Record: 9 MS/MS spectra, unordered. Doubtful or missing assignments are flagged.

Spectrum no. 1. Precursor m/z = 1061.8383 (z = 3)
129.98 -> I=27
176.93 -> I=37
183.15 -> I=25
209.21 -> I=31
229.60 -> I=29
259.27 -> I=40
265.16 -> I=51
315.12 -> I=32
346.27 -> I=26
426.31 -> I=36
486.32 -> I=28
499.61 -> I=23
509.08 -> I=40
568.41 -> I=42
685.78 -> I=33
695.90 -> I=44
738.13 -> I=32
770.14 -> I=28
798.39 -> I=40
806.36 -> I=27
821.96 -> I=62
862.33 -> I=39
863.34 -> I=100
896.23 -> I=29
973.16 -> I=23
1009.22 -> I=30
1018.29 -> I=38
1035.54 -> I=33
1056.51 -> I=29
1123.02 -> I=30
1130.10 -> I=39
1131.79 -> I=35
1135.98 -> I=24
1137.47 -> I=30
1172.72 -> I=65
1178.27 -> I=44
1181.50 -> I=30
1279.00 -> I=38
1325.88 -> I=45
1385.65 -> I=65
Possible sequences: no confident match
Observed mass: 3182.493 Da

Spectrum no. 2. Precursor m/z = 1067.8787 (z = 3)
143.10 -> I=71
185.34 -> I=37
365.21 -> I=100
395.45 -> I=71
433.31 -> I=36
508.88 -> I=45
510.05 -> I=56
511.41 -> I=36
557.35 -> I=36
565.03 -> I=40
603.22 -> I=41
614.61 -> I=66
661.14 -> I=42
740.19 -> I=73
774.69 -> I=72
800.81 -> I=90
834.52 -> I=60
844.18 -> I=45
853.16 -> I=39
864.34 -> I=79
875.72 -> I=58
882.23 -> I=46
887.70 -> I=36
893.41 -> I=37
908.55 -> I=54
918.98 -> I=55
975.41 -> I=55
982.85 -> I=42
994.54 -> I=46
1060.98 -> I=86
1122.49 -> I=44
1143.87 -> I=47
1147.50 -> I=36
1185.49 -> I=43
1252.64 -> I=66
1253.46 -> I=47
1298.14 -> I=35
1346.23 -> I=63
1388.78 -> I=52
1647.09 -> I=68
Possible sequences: unidentified
Observed mass: 3200.614 Da

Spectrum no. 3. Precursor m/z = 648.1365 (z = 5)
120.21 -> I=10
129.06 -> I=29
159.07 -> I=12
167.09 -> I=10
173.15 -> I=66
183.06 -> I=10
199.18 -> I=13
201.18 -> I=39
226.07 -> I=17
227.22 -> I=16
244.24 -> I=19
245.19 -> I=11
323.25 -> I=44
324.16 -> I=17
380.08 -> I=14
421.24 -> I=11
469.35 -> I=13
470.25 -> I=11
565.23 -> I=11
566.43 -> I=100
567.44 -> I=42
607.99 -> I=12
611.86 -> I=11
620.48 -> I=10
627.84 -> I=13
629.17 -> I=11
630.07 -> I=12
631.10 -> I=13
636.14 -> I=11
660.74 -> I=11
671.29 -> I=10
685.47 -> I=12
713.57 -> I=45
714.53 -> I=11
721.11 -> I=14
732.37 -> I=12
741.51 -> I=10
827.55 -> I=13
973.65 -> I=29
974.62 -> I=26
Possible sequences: not identified
Observed mass: 3235.646 Da

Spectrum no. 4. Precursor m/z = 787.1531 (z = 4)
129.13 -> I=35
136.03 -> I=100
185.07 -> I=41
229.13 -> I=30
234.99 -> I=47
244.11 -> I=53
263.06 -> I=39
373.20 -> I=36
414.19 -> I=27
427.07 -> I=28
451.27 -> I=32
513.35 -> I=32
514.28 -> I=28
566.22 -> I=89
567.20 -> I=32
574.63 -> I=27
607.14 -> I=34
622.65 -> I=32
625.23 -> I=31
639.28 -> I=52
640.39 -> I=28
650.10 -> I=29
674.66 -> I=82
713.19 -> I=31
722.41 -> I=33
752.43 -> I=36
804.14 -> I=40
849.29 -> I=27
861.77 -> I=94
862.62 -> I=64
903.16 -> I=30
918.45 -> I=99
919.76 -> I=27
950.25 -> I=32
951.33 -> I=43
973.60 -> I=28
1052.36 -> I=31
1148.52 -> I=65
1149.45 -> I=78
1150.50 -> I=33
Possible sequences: not identified
Observed mass: 3144.583 Da

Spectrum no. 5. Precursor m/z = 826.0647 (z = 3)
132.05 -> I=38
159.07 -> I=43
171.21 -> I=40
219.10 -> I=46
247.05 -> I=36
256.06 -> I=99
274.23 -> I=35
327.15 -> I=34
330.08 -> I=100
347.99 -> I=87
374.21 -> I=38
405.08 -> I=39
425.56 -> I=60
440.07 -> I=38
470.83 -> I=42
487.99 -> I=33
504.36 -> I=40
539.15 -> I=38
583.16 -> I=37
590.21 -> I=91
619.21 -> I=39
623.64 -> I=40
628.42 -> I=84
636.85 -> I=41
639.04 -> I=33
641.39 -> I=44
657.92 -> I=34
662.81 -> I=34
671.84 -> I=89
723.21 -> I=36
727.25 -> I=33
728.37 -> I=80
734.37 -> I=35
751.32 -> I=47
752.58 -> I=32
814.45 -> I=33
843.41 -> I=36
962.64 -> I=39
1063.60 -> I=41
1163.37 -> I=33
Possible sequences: unassigned
Observed mass: 2475.172 Da

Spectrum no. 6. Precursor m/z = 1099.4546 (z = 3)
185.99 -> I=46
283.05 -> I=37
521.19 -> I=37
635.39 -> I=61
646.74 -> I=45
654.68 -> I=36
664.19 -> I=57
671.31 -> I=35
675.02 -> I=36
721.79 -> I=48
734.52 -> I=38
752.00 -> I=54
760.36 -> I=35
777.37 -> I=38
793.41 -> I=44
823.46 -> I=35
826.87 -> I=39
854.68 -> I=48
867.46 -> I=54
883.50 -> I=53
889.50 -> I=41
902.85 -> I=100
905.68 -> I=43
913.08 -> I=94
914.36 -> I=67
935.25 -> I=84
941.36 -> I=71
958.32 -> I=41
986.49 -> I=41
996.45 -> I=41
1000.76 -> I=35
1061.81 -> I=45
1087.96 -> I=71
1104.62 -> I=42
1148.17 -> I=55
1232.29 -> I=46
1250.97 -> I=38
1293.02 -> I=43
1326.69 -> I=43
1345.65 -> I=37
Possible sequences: no peptide assigned
Observed mass: 3295.342 Da

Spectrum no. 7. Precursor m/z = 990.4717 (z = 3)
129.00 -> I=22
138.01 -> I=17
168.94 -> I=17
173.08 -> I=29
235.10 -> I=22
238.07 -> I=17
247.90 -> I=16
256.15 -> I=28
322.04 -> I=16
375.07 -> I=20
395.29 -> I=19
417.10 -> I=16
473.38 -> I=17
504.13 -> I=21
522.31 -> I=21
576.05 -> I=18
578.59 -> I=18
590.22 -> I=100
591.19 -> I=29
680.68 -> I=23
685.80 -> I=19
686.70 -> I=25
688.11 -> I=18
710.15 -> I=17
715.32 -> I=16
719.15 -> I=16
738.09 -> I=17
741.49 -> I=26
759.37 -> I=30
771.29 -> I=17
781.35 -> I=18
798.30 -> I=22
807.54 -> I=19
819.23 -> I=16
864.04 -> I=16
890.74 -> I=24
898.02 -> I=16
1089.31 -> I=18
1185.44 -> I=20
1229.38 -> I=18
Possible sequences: no confident match
Observed mass: 2968.393 Da

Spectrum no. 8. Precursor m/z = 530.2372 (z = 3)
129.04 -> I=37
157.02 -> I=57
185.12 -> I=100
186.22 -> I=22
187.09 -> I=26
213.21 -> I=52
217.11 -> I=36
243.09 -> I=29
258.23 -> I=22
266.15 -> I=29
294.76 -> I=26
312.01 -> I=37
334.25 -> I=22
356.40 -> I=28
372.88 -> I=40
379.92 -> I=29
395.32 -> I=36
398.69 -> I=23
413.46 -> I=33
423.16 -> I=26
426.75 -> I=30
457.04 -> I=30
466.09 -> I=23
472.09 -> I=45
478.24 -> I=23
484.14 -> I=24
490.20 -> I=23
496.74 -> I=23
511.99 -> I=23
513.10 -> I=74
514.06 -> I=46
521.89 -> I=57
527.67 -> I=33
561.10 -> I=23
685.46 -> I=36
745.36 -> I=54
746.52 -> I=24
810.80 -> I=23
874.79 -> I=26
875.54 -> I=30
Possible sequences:
1) LCVPAM(ox)NVNDSVT(ph)K isolated at M+2 (0.75)
2) LCVPAM(ox)NVNDS(ph)VTK isolated at M+2 (0.10)
3) LCVPAM(ox)N(deam)VNDSVT(ph)K isolated at M+1 (0.05)
Observed mass: 1587.690 Da (M+2 peak)
Peaks accounted for for the leading candidate: 129.04 = y1-H2O; 217.11 = b2; 266.15 = y5-H3PO4++; 423.16 = b8++; 484.14 = b5; 745.36 = b7; 746.52 = b7 isotope

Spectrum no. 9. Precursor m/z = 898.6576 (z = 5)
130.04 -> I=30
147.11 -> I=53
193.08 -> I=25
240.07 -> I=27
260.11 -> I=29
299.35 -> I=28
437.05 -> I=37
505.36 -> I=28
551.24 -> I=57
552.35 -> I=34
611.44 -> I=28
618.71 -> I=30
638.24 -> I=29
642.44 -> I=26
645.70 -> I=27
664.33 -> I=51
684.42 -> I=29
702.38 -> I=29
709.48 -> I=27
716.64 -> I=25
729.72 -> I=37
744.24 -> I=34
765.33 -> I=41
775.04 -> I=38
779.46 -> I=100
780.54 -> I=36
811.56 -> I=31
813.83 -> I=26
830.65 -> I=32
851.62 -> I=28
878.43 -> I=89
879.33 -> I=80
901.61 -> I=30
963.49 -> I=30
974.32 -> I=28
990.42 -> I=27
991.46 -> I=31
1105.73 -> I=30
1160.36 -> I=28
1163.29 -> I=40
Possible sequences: no confident match
Observed mass: 4488.252 Da

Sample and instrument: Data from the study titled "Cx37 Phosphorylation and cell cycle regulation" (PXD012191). Material from Mus musculus was analysed. The study maps phosphorylation sites on connexin 37 that regulate growth arrest, proliferation or death. Rat insulinoma cells inducibly expressing mouse Cx37 were induced with doxycycline for 24 h, left untreated or treated with a PKC activator (phorbol ester) or a PKC inhibitor (bisindolylmaleimide), and Cx37 was immunoprecipitated for phosphosite mapping. Which instrument? Orbitrap Fusion Lumos. Fragment m/z values are accurate only to about 0.5.